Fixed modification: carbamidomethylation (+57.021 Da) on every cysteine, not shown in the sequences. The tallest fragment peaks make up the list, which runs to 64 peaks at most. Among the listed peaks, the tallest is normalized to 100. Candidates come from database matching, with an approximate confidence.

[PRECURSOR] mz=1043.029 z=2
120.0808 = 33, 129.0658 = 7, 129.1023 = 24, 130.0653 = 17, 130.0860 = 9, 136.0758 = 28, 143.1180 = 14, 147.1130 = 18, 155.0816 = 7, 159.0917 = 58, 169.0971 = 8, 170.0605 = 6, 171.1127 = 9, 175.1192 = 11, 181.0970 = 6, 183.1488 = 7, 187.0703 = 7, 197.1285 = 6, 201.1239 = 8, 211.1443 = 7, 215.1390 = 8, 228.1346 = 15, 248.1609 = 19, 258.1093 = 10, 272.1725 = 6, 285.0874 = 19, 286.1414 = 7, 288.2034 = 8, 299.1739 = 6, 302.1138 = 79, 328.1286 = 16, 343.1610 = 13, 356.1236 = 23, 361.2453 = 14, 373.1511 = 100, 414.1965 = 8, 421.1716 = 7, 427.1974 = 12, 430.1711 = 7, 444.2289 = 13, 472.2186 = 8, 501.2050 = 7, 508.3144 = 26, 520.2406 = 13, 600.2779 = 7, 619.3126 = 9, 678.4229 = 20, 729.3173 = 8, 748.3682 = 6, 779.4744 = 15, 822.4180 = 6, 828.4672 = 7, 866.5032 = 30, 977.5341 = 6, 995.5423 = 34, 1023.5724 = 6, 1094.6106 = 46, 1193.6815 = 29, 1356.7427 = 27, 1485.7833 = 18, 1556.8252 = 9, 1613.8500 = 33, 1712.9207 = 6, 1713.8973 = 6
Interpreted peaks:
147.1130  y1
248.1609  y2
361.2453  y3
508.3144  y4
678.4229  y6
779.4744  y7
866.5032  y8
995.5423  y9
1094.6106  y10
1193.6815  y11
1356.7427  y12
1485.7833  y13
1556.8252  y14
1613.8500  y15
1712.9207  y16
302.1138  b2
373.1511  b3
472.2186  b4
600.2779  b6
729.3173  b7
129.1023  y1-18
130.0860  y1-17
977.5341  y9-18
129.0658  internal GA
143.1180  internal AV-28
171.1127  internal AV
187.0703  internal DA
197.1285  internal LT-18
215.1390  internal LT
228.1346  internal AVG
258.1093  internal GAE
286.1414  internal DAV
299.1739  internal AVGA
343.1610  internal DAVG
421.1716  internal GAEY
120.0808  imm F
136.0758  imm Y
159.0917  imm W
Proposed peptide: WDAVGAEYVVESTGLFLTK (99%)
Calculated monoisotopic mass: 2084.0466 Da
Backbone bonds with an ion: 16 of 18
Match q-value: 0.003
Peptide ends: one end was not made by the enzyme
Stretches of unproven order: W1-D2, G14-L15

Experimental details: The protease used was trypsin. The spectra come from Q Exactive HF, and fragmentation was by HCD.